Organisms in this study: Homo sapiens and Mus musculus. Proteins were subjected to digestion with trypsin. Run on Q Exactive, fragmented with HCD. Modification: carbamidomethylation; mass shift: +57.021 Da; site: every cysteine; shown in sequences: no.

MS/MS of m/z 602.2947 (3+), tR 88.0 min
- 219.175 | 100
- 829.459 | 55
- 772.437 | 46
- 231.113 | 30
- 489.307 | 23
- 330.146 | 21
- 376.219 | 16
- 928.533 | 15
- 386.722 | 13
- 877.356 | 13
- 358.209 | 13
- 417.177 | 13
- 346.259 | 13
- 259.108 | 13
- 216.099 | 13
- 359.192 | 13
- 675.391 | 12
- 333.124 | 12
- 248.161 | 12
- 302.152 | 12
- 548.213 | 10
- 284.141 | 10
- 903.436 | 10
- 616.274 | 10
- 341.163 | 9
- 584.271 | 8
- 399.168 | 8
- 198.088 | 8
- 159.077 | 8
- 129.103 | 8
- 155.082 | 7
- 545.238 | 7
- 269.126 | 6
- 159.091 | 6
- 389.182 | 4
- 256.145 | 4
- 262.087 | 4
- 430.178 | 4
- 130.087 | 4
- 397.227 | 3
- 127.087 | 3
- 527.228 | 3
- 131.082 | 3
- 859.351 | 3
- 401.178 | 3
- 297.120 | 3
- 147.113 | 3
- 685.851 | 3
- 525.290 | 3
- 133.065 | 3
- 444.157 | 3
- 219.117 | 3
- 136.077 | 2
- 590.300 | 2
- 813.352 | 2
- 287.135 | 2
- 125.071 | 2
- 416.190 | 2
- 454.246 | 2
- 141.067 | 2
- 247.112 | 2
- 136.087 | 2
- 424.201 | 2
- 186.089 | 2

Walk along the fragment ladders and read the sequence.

At charge 3+, a precursor m/z of 602.2947 gives a neutral mass of 1803.862 Da.

The y ladder begins at 19.018 (water plus a proton) and is read from the C-terminus:
y1 147.113: +128.095 = K
y2 248.161: +101.048 = T
y3 376.219: +128.058 = Q
y4 489.307: +113.088 = L/I
y5 675.391: +186.084 = W
y6 772.437: +97.046 = P
y7 829.459: +57.022 = G
y8 928.533: +99.074 = V
Final y -> MH+: 876.34 = a gap that this step does not resolve

Here is the b series, read from the N-terminus and starting from a proton (1.007):
b2 259.108: +258.101 = a mass that would fit E + E
b3 330.146: +71.038 = A
b4 417.177: +87.031 = S
b5 545.238: +128.061 = Q
b6 616.274: +71.036 = A
b8 877.356: +261.082 = a gap, perhaps C(+57.02) + T, or M(+15.99) + N

So far the sequence reads [258.101 Da]ASQA[261.082 Da]VGPWLQTK, with masses in place of the unread parts. Leu and Ile weigh the same, so both are written L.

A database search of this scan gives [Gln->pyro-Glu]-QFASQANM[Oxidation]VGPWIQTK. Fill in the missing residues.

[Gln->pyro-Glu]-QF accounts for the 258.101 gap (calc. 258.100).
NM[Oxidation] accounts for the 261.082 gap (calc. 261.078).
Its calculated mass is 1803.861 Da, and the precursor gives 1803.862.

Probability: 0.99
Matched peaks: {"829.46": "y7", "772.44": "y6", "231.11": "a2", "489.31": "y4", "330.15": "b3", "376.22": "y3", "928.53": "y8", "386.72": "y6 2+", "877.36": "b8", "358.21": "y3-H2O", "417.18": "b4", "259.11": "b2", "216.10": "int SQ", "359.19": "y3-NH3", "675.39": "y5", "333.12": "int ANM[Oxidation]", "248.16": "y2", "302.15": "a3", "284.14": "int PW", "616.27": "b6", "341.16": "int GPW", "399.17": "b4-H2O", "198.09": "int SQ-H2O", "159.08": "int AS", "129.10": "y1-H2O", "155.08": "int GP", "545.24": "b5", "269.13": "int ASQ-H2O", "159.09": "imm W", "389.18": "a4", "256.15": "int PW-CO", "262.09": "int NM[Oxidation]", "130.09": "y1-NH3", "397.23": "int PWI", "127.09": "int GP-CO", "527.23": "b5-H2O", "131.08": "int AS-CO", "859.35": "b8-H2O", "401.18": "int SQAN", "147.11": "y1", "685.85": "y12-H2O 2+", "219.12": "int M[Oxidation]V-CO", "813.35": "b8-CH4SO", "287.14": "int ASQ", "454.25": "int GPWI", "141.07": "int AS-H2O", "247.11": "int M[Oxidation]V", "186.09": "int AN"}